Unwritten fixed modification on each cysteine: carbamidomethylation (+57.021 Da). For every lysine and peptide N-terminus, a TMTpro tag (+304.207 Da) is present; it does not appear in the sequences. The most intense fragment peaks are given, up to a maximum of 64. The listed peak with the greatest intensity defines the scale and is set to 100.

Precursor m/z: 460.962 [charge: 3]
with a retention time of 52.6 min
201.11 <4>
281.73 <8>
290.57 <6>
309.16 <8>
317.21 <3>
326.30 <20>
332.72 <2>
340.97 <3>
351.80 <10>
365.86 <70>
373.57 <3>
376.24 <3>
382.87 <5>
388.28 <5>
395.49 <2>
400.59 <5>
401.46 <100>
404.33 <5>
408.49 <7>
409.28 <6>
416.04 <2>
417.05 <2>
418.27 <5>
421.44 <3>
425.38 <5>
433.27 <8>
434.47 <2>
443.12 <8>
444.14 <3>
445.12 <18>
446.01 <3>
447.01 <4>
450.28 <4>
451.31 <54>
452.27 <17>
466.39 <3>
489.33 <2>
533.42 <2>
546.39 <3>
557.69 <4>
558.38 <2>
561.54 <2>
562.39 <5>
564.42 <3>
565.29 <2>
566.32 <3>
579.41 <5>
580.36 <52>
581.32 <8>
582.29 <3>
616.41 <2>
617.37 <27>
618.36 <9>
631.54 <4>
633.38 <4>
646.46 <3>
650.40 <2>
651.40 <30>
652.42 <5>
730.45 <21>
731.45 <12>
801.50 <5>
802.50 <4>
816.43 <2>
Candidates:
#1 LAQLAEK [uncertain]
#2 LQAIAEK [outside chance]
#3 QLALAEK [outside chance]
Labelled peaks (best match):
- y3++, 326.30
- b4++, 365.86
- b5++, 401.46
- b1, 418.27
- y1-H2O, 433.27
- y1, 451.31
- y1 isotope, 452.27
- b2, 489.33
- y2-H2O, 562.39
- y2, 580.36
- y2 isotope, 581.32
- b3, 617.37
- b3 isotope, 618.36
- y3-H2O, 633.38
- y3, 651.40
- y3 isotope, 652.42
- b4, 730.45
- b4 isotope, 731.45
- b5, 801.50

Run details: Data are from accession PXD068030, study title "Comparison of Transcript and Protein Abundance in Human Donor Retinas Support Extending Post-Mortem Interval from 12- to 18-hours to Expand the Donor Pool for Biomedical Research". The specimen is from Homo sapiens. Sample details: material: retina (macular punch inferior to fovea); mixed in multiplex: post-mortem interval 12 h and 18 h, 7 donors; fraction: high pH fraction 25% acetonitrile. Digest: trypsin. Instrument used: Orbitrap Eclipse. Fragmentation used: CID. The fragment scans are low resolution (about ±0.5 m/z).